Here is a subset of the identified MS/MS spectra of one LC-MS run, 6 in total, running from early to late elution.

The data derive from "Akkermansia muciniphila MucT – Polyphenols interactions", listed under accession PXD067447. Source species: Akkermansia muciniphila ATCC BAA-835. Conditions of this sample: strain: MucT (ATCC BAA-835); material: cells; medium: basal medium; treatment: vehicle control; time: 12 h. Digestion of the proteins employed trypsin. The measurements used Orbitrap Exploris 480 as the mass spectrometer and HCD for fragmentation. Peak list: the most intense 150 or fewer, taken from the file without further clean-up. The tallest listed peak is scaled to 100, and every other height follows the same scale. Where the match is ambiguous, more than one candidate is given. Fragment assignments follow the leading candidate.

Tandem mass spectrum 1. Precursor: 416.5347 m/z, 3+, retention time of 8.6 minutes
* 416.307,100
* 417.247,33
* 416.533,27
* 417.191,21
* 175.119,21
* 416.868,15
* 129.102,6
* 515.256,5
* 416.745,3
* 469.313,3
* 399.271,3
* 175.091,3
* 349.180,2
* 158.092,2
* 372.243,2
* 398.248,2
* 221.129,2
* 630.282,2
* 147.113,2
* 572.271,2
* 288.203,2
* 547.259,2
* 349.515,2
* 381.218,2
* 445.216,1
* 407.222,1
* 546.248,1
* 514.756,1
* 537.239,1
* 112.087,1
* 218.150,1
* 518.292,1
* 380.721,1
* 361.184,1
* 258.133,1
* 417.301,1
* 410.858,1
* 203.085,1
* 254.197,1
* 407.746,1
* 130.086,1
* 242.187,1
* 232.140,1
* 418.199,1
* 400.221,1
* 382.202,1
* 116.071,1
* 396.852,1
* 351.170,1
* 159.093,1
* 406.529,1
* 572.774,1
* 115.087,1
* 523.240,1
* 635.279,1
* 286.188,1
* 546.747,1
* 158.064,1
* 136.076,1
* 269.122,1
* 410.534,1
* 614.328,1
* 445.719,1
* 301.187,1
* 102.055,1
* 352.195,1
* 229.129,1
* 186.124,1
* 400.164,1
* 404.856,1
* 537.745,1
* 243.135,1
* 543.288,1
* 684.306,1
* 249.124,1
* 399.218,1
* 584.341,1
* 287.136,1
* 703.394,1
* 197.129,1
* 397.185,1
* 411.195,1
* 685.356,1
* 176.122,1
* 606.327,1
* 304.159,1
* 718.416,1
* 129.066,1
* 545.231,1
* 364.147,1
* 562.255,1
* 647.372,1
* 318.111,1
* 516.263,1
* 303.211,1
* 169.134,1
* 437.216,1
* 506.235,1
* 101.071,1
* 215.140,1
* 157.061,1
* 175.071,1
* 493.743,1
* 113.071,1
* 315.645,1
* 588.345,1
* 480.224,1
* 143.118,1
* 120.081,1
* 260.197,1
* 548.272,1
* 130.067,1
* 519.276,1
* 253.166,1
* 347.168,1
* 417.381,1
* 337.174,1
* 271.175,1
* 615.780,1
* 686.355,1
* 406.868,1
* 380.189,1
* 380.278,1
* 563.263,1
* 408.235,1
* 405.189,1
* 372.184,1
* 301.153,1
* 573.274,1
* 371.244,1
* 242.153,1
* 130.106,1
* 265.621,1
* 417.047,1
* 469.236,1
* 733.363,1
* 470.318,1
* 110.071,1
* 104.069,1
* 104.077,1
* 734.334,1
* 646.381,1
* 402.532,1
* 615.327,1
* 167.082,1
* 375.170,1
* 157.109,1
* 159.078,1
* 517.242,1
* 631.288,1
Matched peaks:
m/z 102.055: immonium E
m/z 112.087: immonium R-NH3
m/z 157.109: y1-H2O
m/z 158.092: y1-NH3
m/z 159.093: immonium W
m/z 175.071: a2
m/z 175.119: y1
m/z 176.122: y1 M+1
m/z 265.621: y4-NH3++
m/z 287.136: y2-NH3
m/z 304.159: y2
m/z 349.180: y8+++
m/z 349.515: y8+++ M+1
m/z 351.170: b6++
m/z 361.184: y3
m/z 410.534: prec-H2O+++
m/z 410.858: prec-NH3+++
m/z 411.195: prec-NH3+++ M+1
m/z 416.533: prec+++
m/z 416.868: prec+++ M+1
m/z 445.216: y7++
m/z 445.719: y7++ M+1
m/z 514.756: y8-NH3++
m/z 537.239: b9++
m/z 537.745: b9++ M+1
m/z 545.231: b5
m/z 547.259: y4
m/z 572.271: y9-NH3++
m/z 572.774: y9-NH3++ M+1
m/z 573.274: y9-NH3++ M+2
m/z 684.306: b6-NH3
m/z 685.356: y5-H2O
m/z 686.355: y5-H2O M+1
Call: SDRGERWGER
Estimated probability: 0.98

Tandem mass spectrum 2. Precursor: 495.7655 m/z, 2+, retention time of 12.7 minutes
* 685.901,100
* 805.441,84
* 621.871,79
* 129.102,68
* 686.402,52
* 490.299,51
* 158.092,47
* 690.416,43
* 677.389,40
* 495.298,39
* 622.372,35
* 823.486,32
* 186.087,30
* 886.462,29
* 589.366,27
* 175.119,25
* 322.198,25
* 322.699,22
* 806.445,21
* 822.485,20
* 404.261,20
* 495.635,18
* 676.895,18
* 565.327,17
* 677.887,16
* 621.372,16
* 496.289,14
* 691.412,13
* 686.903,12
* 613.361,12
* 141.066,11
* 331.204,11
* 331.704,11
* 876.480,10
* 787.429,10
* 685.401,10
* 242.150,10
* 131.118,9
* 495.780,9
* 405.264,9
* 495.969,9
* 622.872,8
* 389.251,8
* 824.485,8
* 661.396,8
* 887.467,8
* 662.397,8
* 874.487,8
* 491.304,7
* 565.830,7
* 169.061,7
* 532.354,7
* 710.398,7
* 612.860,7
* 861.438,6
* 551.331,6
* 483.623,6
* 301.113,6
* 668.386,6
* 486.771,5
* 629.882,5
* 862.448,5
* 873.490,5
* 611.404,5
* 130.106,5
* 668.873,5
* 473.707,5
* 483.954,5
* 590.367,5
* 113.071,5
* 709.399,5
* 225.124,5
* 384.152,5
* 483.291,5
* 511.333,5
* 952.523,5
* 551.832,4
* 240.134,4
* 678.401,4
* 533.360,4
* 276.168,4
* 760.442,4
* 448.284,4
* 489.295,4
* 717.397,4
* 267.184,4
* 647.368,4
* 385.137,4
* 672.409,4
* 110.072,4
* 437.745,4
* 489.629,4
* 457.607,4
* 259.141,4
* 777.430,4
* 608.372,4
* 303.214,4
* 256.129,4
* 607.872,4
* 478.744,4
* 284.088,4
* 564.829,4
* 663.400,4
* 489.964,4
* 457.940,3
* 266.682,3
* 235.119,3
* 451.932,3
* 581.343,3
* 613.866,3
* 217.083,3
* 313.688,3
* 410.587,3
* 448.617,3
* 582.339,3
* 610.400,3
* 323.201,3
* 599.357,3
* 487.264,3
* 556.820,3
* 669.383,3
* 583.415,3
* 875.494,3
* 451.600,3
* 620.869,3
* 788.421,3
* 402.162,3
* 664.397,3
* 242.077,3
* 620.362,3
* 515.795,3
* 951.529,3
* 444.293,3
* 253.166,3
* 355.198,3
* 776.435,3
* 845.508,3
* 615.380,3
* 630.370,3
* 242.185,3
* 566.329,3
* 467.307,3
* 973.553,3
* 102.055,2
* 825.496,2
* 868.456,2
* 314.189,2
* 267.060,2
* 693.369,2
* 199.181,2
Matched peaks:
m/z 158.092: a2
m/z 169.061: b2-NH3
m/z 175.119: y1
m/z 186.087: b2
m/z 259.141: y2-NH3
m/z 276.168: y2
m/z 284.088: b3-NH3
m/z 301.113: b3
m/z 384.152: b4-H2O
m/z 385.137: b4-NH3
m/z 389.251: y3
m/z 402.162: b4
m/z 490.299: y4
m/z 491.304: y4 M+1
m/z 589.366: y5
m/z 590.367: y5 M+1
m/z 672.409: y6-H2O
m/z 690.416: y6
m/z 787.429: y7-H2O
m/z 788.421: y7-NH3
m/z 805.441: y7
m/z 806.445: y7 M+1
m/z 876.480: y8
Call: NADTVTITR
Estimated probability: 0.99
Probably mixed in: IQLRVPDEKTKR, charge 3, m/z 494.96; its peaks: b2 242.150, y2 303.214, y3 404.261, b4 511.333, y4 532.354, b5 610.400, y5 661.396, b7 822.485, b8 951.529

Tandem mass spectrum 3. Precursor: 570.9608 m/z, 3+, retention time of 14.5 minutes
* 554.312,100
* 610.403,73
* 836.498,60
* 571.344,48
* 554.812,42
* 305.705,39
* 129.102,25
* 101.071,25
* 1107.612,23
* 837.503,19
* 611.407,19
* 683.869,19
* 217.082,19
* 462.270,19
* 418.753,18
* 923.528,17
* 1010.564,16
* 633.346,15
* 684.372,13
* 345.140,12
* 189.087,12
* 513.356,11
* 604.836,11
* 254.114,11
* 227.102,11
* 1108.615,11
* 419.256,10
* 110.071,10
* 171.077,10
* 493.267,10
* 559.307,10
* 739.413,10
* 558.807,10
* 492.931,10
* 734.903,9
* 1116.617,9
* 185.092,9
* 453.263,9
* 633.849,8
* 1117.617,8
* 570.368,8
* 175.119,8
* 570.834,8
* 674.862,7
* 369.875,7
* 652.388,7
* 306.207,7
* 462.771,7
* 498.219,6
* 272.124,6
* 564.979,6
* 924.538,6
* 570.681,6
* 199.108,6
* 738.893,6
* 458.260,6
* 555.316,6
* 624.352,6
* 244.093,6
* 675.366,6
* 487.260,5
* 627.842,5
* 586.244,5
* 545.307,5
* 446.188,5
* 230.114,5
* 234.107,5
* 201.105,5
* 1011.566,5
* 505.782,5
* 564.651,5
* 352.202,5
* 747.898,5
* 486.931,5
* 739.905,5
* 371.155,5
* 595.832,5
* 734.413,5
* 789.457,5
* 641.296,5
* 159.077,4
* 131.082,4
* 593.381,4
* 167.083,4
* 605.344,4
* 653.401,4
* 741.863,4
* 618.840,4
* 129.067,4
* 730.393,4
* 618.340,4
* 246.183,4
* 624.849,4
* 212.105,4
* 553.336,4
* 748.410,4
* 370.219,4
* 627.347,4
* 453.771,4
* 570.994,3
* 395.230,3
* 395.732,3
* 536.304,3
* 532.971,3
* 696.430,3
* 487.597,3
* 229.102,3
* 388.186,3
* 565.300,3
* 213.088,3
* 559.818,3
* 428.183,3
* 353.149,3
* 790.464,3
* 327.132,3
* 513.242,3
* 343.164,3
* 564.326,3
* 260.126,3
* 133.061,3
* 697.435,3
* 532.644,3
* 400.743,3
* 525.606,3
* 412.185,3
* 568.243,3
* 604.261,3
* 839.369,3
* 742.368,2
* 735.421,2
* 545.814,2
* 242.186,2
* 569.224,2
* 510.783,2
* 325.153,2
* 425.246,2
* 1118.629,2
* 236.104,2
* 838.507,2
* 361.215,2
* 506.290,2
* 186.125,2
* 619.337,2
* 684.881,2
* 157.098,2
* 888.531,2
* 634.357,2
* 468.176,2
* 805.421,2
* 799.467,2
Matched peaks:
m/z 101.071: immonium Q
m/z 131.082: internal TG-CO
m/z 157.098: internal PS-CO
m/z 159.077: internal TG
m/z 167.083: internal PS-H2O
m/z 175.119: y1
m/z 185.092: internal PS
m/z 189.087: a2
m/z 199.108: internal TP
m/z 212.105: internal QT-H2O
m/z 217.082: b2
m/z 227.102: internal PE
m/z 230.114: internal QT
m/z 242.186: internal KL
m/z 244.093: internal DQ
m/z 254.114: internal PSS-H2O
m/z 260.126: internal TGT
m/z 272.124: internal PSS
m/z 305.705: y5++
m/z 306.207: y5++ M+1
m/z 327.132: b3-H2O
m/z 345.140: b3
m/z 418.753: y7++
m/z 419.256: y7++ M+1
m/z 446.188: b4
m/z 453.263: y8-H2O++
m/z 462.270: y8++
m/z 462.771: y8++ M+1
m/z 498.219: internal PSSPE
m/z 505.782: y9++
m/z 545.307: y10-H2O++
m/z 554.312: y10++
m/z 554.812: y10++ M+1
m/z 555.316: y10++ M+2
m/z 586.244: b6-H2O
m/z 593.381: y5-NH3
m/z 595.832: y11-H2O++
m/z 604.261: b6
m/z 604.836: y11++
m/z 610.403: y5
m/z 611.407: y5 M+1
m/z 633.346: y12++
m/z 633.849: y12++ M+1
m/z 674.862: y13-H2O++
m/z 675.366: y13-H2O++ M+1
m/z 683.869: y13++
m/z 684.372: y13++ M+1
m/z 738.893: y14-H2O++
m/z 747.898: y14++
m/z 836.498: y7
m/z 837.503: y7 M+1
m/z 838.507: y7 M+2
m/z 923.528: y8
m/z 924.538: y8 M+1
m/z 1010.564: y9
m/z 1011.566: y9 M+1
m/z 1107.612: y10
m/z 1108.615: y10 M+1
Call: TDQTGTPSSPEPPKLR
Estimated probability: 0.99

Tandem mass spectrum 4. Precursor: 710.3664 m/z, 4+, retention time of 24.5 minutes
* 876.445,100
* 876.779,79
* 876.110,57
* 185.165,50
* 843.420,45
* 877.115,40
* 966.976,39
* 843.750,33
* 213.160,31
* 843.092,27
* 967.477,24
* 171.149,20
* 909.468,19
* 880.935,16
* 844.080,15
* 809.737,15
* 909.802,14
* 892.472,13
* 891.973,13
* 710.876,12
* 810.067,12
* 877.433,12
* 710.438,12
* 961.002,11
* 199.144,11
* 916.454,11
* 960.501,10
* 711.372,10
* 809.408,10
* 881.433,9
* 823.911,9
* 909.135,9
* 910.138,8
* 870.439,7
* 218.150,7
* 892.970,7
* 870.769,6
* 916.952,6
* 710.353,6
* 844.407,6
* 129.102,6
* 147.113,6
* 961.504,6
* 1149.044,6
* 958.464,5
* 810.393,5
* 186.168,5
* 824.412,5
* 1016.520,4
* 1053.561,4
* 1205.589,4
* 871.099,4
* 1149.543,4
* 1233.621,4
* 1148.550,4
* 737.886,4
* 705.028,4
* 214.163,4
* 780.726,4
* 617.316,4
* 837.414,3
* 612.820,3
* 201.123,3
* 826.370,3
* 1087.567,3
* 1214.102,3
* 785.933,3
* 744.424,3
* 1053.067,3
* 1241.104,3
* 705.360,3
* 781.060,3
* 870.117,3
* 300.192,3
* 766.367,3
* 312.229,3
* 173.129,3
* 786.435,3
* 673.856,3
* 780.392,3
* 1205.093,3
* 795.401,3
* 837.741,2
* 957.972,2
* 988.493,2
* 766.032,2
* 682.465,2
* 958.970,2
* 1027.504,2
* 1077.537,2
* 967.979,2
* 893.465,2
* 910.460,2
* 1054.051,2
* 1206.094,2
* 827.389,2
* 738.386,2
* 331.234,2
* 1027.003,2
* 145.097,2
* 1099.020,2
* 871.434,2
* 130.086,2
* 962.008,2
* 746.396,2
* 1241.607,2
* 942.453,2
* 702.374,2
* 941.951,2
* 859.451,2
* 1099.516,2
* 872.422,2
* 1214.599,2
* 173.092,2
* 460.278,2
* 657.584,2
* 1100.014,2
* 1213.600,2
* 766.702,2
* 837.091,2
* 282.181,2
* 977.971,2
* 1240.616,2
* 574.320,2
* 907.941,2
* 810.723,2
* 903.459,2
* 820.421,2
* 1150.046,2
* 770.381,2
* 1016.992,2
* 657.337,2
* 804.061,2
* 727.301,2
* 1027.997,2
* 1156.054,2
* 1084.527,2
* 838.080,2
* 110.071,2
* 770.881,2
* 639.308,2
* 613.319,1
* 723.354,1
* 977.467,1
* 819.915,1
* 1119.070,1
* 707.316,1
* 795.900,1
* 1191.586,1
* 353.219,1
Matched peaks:
m/z 110.071: immonium H
m/z 129.102: y1-H2O
m/z 130.086: y1-NH3
m/z 147.113: y1
m/z 171.149: internal VV-CO
m/z 185.165: a2
m/z 186.168: a2 M+1
m/z 199.144: internal VV
m/z 201.123: y2-NH3
m/z 213.160: b2
m/z 214.163: b2 M+1
m/z 218.150: y2
m/z 282.181: internal VVT-H2O
m/z 300.192: internal VVT
m/z 312.229: b3
m/z 331.234: y3
m/z 460.278: y4
m/z 574.320: y5
m/z 657.337: y24++++
m/z 657.584: y24++++ M+1
m/z 702.374: y19+++
m/z 744.424: y7
m/z 780.392: y21+++
m/z 780.726: y21+++ M+1
m/z 781.060: y21+++ M+2
m/z 785.933: y14++
m/z 786.435: y14++ M+1
m/z 809.408: y22+++
m/z 809.737: y22+++ M+1
m/z 810.067: y22+++ M+2
m/z 843.092: y23+++
m/z 843.420: y23+++ M+1
m/z 843.750: y23+++ M+2
m/z 844.080: y23+++ M+3
m/z 859.451: y8
m/z 876.110: y24+++
m/z 876.445: y24+++ M+1
m/z 876.779: y24+++ M+2
m/z 877.115: y24+++ M+3
m/z 891.973: y16++
m/z 892.472: y16++ M+1
m/z 892.970: y16++ M+2
m/z 893.465: y16++ M+3
m/z 909.135: y25+++
m/z 909.468: y25+++ M+1
m/z 909.802: y25+++ M+2
m/z 910.138: y25+++ M+3
m/z 960.501: y17++
m/z 961.002: y17++ M+1
m/z 961.504: y17++ M+2
m/z 962.008: y17++ M+3
m/z 988.493: y9
m/z 1053.067: y19++
m/z 1053.561: y19++ M+1
m/z 1087.567: y10
m/z 1205.093: y22-NH3++
m/z 1205.589: y22-NH3++ M+1
m/z 1206.094: y22-NH3++ M+2
m/z 1213.600: y22++
m/z 1214.102: y22++ M+1
m/z 1214.599: y22++ M+2
Call: IVVTSCMGKHPDRKQAVEDAVNEIAK
Estimated probability: 0.90

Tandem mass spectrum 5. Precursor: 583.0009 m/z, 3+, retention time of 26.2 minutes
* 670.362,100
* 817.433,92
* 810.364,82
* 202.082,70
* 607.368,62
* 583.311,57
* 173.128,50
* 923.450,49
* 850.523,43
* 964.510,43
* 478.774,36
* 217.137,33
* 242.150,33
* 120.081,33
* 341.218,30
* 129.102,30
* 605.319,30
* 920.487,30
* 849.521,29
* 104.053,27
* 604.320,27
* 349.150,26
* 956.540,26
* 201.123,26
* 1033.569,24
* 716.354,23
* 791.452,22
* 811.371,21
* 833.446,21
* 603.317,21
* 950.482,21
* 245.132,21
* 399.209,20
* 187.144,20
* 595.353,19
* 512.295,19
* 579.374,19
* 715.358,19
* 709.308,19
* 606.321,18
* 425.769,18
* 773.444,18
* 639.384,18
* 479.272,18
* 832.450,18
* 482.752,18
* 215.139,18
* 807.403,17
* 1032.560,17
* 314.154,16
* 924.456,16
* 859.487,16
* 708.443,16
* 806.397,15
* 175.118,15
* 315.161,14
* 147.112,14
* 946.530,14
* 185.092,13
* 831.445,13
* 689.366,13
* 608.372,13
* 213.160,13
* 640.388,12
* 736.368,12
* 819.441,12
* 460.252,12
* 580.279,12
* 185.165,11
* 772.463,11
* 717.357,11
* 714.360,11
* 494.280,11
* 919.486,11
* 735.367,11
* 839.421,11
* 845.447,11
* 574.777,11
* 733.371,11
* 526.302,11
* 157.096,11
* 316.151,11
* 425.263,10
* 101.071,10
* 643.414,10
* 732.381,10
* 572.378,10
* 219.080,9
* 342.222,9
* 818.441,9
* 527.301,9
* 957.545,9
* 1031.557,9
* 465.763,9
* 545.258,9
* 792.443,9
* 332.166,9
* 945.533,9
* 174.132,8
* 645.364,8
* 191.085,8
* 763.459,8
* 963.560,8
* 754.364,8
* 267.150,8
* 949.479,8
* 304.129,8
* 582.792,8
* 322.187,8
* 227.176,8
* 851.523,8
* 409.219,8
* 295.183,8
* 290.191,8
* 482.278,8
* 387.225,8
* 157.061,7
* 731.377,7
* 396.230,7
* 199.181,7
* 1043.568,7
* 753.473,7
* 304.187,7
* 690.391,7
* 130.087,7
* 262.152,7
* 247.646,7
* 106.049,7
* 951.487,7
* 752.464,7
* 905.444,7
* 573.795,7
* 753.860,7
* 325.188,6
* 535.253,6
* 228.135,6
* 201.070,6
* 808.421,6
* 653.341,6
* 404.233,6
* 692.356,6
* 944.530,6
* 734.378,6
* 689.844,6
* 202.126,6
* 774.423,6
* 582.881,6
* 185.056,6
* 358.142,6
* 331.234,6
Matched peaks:
m/z 129.102: y1-H2O
m/z 130.087: y1-NH3
m/z 147.112: y1
m/z 201.123: y2-NH3
m/z 202.126: y2-NH3 M+1
m/z 247.646: b4++
m/z 295.183: b5-H2O++
m/z 304.187: b5++
m/z 331.234: y3
m/z 387.225: b7-H2O++
m/z 396.230: b7++
m/z 478.774: y10++
m/z 479.272: y10++ M+1
m/z 494.280: b4
m/z 572.378: y6
m/z 579.374: a5
m/z 607.368: b5
m/z 608.372: b5 M+1
m/z 643.414: y7
m/z 763.459: a7
m/z 772.463: y8
m/z 773.444: b7-H2O
m/z 774.423: b7-NH3
m/z 791.452: b7
m/z 859.487: y9
m/z 956.540: y10
m/z 957.545: y10 M+1
m/z 1043.568: y11
Call: RLHSLPSPSEAAAVLAK
Estimated probability: 0.90
Probably mixed in: SLNPLLANPPK, charge 2, m/z 582.34; its peaks: y3 341.218, y5 526.302, y6 639.384, y7 752.464, y8 849.521, y9 963.560

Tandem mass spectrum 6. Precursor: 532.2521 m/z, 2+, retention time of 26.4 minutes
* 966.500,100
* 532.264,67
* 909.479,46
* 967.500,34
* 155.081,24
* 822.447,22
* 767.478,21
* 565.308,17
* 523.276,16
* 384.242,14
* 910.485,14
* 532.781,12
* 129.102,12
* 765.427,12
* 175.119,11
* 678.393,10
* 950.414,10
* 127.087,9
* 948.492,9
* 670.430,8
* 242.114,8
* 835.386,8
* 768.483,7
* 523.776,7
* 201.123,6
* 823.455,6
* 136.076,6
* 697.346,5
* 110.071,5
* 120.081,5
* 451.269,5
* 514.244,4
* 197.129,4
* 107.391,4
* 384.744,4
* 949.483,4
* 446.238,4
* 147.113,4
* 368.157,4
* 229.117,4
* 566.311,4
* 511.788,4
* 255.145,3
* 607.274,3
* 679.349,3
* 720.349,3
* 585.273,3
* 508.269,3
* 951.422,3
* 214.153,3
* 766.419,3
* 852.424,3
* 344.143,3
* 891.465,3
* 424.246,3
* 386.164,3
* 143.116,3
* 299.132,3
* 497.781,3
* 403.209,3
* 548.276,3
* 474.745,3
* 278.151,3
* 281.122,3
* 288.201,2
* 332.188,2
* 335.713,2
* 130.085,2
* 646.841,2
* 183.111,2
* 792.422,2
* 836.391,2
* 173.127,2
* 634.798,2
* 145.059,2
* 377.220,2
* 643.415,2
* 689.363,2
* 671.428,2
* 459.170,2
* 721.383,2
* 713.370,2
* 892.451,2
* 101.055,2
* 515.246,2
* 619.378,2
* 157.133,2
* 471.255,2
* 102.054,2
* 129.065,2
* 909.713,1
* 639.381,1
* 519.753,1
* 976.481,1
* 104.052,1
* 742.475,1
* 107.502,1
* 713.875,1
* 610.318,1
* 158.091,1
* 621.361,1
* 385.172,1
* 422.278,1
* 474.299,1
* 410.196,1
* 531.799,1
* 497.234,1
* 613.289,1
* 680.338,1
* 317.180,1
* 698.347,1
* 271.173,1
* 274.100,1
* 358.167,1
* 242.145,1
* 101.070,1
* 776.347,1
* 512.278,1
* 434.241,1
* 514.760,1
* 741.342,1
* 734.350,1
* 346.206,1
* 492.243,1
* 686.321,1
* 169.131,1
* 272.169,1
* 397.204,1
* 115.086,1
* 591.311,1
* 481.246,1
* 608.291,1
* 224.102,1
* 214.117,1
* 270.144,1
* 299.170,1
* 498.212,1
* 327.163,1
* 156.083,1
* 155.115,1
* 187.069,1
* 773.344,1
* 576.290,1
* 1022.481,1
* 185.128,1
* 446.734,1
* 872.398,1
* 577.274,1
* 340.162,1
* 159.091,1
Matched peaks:
m/z 104.052: immonium M
m/z 129.102: y1-H2O
m/z 130.085: y1-NH3
m/z 147.113: y1
m/z 201.123: a2
m/z 229.117: b2
m/z 278.151: y2
m/z 344.143: b3
m/z 377.220: y3
m/z 492.243: y4
m/z 607.274: y5
m/z 720.349: y6
m/z 835.386: y7
m/z 836.391: y7 M+1
m/z 950.414: y8
m/z 951.422: y8 M+1
Call: LDDLDDVMK
Estimated probability: 0.90